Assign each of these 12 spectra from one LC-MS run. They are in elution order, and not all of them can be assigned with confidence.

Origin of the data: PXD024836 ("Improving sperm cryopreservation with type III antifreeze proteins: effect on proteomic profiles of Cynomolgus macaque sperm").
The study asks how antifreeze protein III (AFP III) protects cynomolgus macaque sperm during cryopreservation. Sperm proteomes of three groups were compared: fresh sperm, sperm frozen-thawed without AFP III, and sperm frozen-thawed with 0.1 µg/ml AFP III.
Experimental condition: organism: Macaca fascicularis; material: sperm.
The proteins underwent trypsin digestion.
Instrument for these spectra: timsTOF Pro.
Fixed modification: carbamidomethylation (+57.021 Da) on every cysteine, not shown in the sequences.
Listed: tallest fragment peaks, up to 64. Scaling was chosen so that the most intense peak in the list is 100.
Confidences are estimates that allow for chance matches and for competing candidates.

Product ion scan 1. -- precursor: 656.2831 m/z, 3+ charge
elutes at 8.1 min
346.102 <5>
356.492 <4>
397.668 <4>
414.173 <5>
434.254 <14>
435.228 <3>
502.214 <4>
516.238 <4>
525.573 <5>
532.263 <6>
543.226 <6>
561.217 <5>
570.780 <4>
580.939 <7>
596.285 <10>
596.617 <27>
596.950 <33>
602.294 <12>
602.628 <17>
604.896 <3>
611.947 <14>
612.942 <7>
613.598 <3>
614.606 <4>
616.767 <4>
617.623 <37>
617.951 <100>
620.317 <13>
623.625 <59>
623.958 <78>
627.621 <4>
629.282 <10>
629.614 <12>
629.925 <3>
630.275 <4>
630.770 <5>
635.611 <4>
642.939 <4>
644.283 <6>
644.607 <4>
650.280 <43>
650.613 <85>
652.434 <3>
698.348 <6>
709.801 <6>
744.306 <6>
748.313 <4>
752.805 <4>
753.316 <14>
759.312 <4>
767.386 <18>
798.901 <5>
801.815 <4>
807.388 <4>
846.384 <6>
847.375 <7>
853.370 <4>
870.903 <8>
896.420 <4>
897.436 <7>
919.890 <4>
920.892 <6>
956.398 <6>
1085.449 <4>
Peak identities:
346.102 b3-NH3
434.254 y4
532.263 y5-NH3
613.598 y15+++
620.317 y6
623.625 precursor-H3PO4+++
623.958 precursor-H3PO4+++ isotope
629.282 b5-H2O
650.280 precursor-H2O+++
650.613 precursor-NH3+++
709.801 b11++
759.312 b6-NH3
767.386 y7
801.815 b13-H2O++
846.384 y14++
870.903 y15-H3PO4++
896.420 y8
919.890 y15++
Candidate: QM(ox)SQRES(ph)KEFADSISK, more likely than not, 75% or QM(ox)S(ph)QRESKEFADSISK, less likely, 5%
Too few site-determining ions to place the modification firmly.
Measured neutral mass: 1965.827 Da

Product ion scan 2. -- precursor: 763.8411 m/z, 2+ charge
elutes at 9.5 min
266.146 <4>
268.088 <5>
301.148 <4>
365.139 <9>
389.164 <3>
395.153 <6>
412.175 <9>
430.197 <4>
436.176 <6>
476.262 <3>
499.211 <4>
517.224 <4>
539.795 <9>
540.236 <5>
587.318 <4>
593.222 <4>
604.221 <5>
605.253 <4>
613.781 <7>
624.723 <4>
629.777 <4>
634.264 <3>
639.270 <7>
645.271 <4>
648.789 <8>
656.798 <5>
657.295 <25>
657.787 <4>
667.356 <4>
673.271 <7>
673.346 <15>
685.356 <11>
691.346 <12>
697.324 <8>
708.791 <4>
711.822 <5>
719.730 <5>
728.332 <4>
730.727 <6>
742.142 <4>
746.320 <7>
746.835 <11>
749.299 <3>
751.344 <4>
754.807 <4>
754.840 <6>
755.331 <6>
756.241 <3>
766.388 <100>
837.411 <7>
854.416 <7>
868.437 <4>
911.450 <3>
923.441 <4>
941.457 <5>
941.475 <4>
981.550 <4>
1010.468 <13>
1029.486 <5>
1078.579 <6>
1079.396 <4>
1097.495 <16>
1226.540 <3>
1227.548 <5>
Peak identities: no assignments
Candidate: no reliable match
Measured neutral mass: 1525.668 Da

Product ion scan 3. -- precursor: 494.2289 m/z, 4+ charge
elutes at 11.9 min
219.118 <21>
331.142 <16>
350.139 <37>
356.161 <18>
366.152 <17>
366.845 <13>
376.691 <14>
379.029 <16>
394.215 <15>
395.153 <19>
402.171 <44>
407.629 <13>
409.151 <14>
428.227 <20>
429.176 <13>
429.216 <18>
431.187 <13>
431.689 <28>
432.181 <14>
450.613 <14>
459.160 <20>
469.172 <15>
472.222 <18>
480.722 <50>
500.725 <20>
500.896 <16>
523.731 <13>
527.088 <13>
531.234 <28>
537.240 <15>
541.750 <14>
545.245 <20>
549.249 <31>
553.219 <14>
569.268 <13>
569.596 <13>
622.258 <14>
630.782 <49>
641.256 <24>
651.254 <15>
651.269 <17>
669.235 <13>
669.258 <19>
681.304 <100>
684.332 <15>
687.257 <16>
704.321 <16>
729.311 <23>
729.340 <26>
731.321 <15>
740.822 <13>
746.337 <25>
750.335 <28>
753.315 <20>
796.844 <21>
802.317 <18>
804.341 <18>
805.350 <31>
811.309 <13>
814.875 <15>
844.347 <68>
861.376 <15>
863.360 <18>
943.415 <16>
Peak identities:
402.171 int. HTY
428.227 y3-H2O
429.216 y3-NH3
431.187 y7++
480.722 y8++
549.249 y9++
630.782 y10++
681.304 y11++
729.311 y6-NH3
740.822 y12-H2O++
746.337 y6
805.350 y13-NH3++
844.347 y7-NH3
861.376 y7
943.415 y8-NH3
Candidate: FSIQHTYHVDANDRDR, highly likely, 90%
Modifications: none; Measured neutral mass: 1972.886 Da

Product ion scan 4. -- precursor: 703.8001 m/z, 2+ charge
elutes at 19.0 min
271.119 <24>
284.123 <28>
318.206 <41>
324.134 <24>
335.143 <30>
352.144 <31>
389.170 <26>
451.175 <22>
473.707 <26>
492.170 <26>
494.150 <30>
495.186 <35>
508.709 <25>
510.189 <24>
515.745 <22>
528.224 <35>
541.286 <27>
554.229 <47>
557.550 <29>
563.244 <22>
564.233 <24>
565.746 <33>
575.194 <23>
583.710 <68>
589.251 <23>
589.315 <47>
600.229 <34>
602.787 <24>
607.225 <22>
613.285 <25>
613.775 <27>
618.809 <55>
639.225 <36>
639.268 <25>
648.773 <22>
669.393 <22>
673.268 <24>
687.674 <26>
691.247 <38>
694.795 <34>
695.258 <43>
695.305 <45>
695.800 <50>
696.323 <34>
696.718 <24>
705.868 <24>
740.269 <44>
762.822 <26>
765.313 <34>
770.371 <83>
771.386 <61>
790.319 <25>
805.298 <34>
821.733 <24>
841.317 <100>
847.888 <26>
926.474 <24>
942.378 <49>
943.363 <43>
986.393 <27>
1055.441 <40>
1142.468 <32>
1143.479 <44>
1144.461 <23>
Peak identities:
352.144 b3
528.224 y9++
639.225 y5
694.795 precursor-H2O++
740.269 y6
841.317 y7
1055.441 y9
1142.468 y10
1143.479 y10 isotope
Candidate: TYSLTTTCCSGR, highly likely, 85%
Modifications: only the fixed ones; Measured neutral mass: 1405.586 Da

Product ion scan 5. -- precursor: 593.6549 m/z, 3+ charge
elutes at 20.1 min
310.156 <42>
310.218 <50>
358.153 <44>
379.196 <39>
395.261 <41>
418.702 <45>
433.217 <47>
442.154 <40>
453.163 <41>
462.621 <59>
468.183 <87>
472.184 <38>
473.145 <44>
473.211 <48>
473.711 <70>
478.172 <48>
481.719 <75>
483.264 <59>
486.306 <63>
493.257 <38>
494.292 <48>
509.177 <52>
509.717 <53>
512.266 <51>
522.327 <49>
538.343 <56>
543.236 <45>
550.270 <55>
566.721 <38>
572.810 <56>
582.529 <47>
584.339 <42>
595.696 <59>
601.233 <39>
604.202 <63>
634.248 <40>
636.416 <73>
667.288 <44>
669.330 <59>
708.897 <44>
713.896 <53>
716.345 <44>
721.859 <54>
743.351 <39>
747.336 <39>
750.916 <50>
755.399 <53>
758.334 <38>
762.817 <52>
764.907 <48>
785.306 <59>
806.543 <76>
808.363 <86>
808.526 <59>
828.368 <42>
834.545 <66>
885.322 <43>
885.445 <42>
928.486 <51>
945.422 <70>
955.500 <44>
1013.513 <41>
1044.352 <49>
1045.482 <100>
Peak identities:
473.211 y9++
486.306 b9++
493.257 y5
636.416 b6
713.896 b14-H2O++
755.399 y15++
764.907 b15-NH3++
808.363 y8
834.545 b8
945.422 y9
Candidate: LRPGLVVVHAEDGTTSK, about even, 50%
Measured neutral mass: 1777.943 Da

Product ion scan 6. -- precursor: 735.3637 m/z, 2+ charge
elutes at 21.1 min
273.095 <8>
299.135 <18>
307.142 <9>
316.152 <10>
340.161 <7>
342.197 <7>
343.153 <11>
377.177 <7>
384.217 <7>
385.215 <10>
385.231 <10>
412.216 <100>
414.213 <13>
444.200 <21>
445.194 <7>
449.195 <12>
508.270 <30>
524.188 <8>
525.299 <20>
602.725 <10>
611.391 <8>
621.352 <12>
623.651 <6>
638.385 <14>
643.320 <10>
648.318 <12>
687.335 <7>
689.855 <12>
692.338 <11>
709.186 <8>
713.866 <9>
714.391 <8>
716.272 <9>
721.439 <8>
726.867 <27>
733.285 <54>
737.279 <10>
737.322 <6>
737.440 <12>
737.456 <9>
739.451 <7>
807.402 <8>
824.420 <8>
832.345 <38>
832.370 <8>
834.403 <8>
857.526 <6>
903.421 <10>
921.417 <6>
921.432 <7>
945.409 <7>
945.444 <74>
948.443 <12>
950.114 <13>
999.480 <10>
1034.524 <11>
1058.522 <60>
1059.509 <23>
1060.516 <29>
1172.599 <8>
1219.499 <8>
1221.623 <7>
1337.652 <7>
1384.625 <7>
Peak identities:
299.135 b3
307.142 y2
412.216 b4
444.200 y3
508.270 b5-NH3
525.299 b5
621.352 b6-NH3
638.385 b6
643.320 y11++
716.272 y6-NH3
726.867 precursor-NH3++
733.285 y6
737.456 b7
832.370 y7
945.444 y8
1058.522 y9
Candidate: PSNIILVSSDHCK, almost certain, 99%
Modifications: only the fixed ones; Measured neutral mass: 1468.713 Da

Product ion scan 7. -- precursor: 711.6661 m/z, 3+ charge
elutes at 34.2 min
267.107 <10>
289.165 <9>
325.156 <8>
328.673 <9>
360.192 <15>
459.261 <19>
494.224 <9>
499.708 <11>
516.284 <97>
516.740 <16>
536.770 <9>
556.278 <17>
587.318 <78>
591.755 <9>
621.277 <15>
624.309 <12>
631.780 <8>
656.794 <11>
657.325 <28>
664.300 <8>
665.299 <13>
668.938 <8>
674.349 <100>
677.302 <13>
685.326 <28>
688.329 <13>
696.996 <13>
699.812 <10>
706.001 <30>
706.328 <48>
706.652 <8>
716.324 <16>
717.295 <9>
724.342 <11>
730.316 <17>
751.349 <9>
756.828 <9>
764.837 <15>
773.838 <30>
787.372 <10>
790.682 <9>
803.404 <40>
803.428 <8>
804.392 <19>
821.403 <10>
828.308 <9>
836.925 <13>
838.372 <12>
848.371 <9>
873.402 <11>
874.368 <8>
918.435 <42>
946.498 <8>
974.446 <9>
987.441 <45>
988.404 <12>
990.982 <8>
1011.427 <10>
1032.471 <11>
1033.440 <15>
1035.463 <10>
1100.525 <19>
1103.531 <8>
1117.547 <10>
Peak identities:
267.107 int. HE
328.673 y7-H2O++
360.192 y3
459.261 y4
494.224 b9++
516.284 y5
556.278 b5
587.318 y6
621.277 y17+++
656.794 b12++
657.325 y7-NH3
665.299 y13-H2O++
674.349 y7
685.326 b6
716.324 y14-NH3++
730.316 b13++
764.837 b14-H2O++
773.838 b14++
803.404 y8-H2O
804.392 y8-NH3
873.402 b8
918.435 y9-H2O
987.441 b9
1100.525 b10
Candidate: LTGFHETSNIN(-nh3)DFSAGVANR, about even, 45%
Measured neutral mass: 2131.976 Da

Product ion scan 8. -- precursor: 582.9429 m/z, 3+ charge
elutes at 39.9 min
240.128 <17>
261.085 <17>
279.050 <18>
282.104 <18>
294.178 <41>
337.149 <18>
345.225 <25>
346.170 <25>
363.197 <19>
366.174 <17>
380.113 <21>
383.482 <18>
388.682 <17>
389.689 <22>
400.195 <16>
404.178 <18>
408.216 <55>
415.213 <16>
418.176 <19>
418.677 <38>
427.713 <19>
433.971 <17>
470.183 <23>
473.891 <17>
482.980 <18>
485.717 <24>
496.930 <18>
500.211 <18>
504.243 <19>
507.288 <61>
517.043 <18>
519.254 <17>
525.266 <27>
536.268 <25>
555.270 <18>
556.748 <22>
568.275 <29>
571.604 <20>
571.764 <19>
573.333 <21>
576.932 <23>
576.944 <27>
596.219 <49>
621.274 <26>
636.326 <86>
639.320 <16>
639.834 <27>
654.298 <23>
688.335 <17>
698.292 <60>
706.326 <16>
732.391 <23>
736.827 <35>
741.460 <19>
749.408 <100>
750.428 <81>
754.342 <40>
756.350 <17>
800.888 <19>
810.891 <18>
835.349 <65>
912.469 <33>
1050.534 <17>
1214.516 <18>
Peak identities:
240.128 b2
294.178 y2
337.149 b3-H2O
366.174 int. IDH
408.216 y3
418.176 b7++
470.183 b4
507.288 y4
525.266 y8++
576.944 precursor-H2O+++
636.326 y5
639.320 y10++
688.335 y11-NH3++
698.292 b6
732.391 y6-NH3
749.408 y6
754.342 y12++
835.349 b7
912.469 y7
Candidate: (pyro)-EKDDIDHYLEVNFK, more likely than not, 65%
Measured neutral mass: 1745.807 Da

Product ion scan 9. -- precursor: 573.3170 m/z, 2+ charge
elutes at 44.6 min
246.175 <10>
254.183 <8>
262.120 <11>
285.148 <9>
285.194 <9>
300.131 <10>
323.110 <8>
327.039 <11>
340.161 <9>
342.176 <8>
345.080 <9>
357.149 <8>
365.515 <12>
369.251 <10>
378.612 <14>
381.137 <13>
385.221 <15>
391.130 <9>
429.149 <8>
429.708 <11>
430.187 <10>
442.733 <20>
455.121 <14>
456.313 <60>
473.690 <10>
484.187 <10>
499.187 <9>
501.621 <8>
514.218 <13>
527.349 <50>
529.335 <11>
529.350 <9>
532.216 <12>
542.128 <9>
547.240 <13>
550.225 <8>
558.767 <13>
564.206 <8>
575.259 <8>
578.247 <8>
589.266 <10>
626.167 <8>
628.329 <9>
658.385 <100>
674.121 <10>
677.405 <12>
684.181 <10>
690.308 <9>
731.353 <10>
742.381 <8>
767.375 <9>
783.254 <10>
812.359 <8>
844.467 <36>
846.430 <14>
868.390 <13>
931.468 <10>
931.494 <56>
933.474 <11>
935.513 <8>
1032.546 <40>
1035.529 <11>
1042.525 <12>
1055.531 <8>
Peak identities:
246.175 y2
456.313 y4
527.349 y5
658.385 y6
844.467 y7
931.494 y8
1032.546 y9
Candidate: ITSWMAPIVK, almost certain, 99%
Modifications: none; Measured neutral mass: 1144.619 Da

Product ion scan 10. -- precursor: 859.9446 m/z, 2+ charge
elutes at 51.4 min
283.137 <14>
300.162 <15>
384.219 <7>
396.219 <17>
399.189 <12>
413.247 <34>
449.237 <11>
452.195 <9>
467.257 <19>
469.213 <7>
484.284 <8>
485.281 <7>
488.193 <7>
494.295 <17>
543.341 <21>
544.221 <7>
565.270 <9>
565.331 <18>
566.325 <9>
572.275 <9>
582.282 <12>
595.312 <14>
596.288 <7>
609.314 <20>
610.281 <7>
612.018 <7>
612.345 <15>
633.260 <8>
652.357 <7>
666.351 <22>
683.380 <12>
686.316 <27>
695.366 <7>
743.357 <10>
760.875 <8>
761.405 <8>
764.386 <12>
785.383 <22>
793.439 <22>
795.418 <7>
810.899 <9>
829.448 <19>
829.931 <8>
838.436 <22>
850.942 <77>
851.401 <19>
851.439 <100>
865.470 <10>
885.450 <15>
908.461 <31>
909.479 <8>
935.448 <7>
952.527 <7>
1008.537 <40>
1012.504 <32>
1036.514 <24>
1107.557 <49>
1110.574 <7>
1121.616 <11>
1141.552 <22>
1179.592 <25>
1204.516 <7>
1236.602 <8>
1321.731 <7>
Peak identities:
283.137 b2-NH3
300.162 b2
384.219 int. LAQA
396.219 b3-NH3
413.247 b3
467.257 b4-NH3
484.284 b4
494.295 y4
595.312 b5-NH3
609.314 y5
612.345 b5
666.351 b6-NH3
683.380 b6
793.439 y7
850.942 precursor-H2O++
851.439 precursor-NH3++
908.461 y8
1036.514 y9
1107.557 y10
1110.574 b10
Candidate: QK(carb)LAQAQDALDALYK, more likely than not, 80% or (carb)-QKLAQAQDALDALYK, less likely, 10%
Too few site-determining ions to place the modification firmly.
Measured neutral mass: 1717.875 Da

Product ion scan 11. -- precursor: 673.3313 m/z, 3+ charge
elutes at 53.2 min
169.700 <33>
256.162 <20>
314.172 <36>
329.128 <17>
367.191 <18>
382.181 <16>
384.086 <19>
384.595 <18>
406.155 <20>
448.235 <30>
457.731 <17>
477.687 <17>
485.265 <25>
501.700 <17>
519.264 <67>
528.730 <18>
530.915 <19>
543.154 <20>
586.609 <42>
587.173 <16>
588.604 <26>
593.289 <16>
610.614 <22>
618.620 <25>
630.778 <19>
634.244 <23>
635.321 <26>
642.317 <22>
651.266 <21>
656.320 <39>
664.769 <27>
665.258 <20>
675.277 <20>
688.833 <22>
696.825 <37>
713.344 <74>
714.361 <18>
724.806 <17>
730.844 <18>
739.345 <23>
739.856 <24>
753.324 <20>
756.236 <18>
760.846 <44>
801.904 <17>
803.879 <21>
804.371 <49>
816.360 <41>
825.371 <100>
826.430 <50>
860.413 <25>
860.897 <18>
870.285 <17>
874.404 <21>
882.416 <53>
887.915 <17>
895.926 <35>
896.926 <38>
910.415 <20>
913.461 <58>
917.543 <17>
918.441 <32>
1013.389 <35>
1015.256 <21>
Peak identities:
256.162 b3
406.155 int. EEF
448.235 y3
519.264 y4
656.320 y5
713.344 y6
760.846 y12++
816.360 y13-H2O++
825.371 y13++
826.430 y7
913.461 y8
Candidate: ALAIEEFCK(carb)SLGHACIR, more likely than not, 75% or (carb)-ALAIEEFCKSLGHACIR, less likely, 10%
Too few site-determining ions to place the modification firmly.
Measured neutral mass: 2016.972 Da

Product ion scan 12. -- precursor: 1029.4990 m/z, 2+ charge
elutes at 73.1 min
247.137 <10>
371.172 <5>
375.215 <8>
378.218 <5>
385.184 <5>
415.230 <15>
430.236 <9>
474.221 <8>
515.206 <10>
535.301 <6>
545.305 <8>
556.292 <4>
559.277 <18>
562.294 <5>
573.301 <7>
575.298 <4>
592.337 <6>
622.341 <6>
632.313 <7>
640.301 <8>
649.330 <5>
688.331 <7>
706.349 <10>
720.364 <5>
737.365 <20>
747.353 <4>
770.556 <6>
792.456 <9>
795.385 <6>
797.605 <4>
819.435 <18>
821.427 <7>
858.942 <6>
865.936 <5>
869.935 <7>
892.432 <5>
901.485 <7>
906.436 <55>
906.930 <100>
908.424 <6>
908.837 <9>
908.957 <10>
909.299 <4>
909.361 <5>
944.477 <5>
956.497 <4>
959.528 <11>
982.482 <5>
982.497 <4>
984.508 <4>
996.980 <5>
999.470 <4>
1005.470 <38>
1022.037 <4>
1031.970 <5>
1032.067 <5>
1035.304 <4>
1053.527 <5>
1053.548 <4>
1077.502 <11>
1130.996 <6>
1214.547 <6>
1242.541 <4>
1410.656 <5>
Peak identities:
415.230 b4
430.236 y4
559.277 y5
562.294 b5
573.301 int. PAFSGL
649.330 b6
688.331 b7-H2O
706.349 b7
819.435 b8
906.436 y16++
906.930 y16++ isotope
908.424 y7
982.497 b9
1005.470 y8
1053.548 b10
Candidate: FVPAFSGLYAPYWEPSAR, almost certain, 99%
Modifications: none; Measured neutral mass: 2056.983 Da